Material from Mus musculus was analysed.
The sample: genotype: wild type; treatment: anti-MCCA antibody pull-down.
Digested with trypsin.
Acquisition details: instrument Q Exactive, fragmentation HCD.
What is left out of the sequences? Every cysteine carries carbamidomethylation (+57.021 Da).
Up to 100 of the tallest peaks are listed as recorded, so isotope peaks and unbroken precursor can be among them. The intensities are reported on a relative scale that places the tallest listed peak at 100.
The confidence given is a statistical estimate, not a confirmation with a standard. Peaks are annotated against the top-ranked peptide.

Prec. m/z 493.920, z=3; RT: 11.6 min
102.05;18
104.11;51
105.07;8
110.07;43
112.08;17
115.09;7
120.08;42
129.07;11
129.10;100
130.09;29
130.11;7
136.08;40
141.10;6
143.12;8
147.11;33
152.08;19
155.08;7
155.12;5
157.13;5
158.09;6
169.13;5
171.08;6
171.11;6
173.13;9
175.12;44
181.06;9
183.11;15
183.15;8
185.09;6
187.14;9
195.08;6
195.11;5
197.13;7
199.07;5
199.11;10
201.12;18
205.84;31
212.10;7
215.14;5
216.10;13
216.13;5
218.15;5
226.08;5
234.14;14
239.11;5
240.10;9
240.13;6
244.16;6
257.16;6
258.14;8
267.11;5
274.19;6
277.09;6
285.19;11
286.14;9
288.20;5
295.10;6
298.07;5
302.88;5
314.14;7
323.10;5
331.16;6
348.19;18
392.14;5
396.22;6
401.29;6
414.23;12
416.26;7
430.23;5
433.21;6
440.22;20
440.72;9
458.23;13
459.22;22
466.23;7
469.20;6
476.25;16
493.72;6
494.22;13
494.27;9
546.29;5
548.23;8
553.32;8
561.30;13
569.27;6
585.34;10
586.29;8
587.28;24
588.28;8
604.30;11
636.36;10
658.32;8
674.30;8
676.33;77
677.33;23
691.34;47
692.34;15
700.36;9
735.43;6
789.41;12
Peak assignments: 102.05 immonium E | 120.08 immonium F | 129.10 a1 | 130.09 y1-NH3 | 130.11 a1 isotope | 147.11 y1 | 173.13 internal-IS-CO | 183.11 internal-IS-H2O | 199.11 b3-NH3²⁺ | 201.12 internal-IS | 216.10 internal-SQ | 216.13 y2-H2O | 234.14 y2 | 240.13 internal-KE-H2O | 258.14 internal-KE | 285.19 b2 | 331.16 y3-NH3 | 348.19 y3 | 392.14 internal-EFD | 396.22 b3-H2O | 414.23 b3 | 458.23 y4-H2O | 459.22 y4-NH3 | 476.25 y4 | 561.30 b4 | 586.29 y5-H2O | 587.28 y5-NH3 | 588.28 y5-NH3 isotope | 604.30 y5 | 658.32 b5-H2O | 674.30 y6-NH3 | 676.33 b5 | 677.33 b5 isotope | 691.34 y6 | 692.34 y6 isotope | 789.41 b6
Likeliest peptide: K(fo)KEFDISQQNSK, 0.55; or KK(fo)EFDISQQNSK, 0.35
Too few site-determining ions to place the modification firmly.
Protein: Myosin-6 (Myh6, Q02566); Protein positions: 1084-1095; Taxon: Mus musculus; Observed mass: 1478.738 Da